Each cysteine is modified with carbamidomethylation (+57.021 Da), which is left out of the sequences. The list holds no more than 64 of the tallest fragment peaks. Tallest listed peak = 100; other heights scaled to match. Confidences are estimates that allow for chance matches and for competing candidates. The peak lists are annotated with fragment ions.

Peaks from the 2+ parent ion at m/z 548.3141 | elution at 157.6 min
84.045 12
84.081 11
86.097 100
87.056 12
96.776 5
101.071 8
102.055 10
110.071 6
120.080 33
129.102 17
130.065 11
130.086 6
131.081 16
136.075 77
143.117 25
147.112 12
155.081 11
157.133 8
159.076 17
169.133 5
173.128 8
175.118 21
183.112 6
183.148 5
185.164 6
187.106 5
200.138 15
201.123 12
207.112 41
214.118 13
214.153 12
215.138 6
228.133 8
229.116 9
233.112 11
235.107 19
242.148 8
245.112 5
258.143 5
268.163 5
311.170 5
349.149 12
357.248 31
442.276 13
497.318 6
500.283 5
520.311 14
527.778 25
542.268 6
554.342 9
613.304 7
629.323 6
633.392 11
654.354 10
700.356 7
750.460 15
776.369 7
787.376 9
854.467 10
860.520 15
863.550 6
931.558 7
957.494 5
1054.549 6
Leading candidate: unidentified

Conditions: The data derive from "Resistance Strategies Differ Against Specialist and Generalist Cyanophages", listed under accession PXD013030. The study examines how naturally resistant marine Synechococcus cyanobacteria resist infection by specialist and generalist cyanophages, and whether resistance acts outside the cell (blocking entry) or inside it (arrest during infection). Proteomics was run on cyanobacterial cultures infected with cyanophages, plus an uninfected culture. Recorded for this sample: organism: Synechococcus; treatment: cyanophage infection. Proteins were cut into peptides with trypsin. Note that the data were acquired on Q Exactive with HCD fragmentation.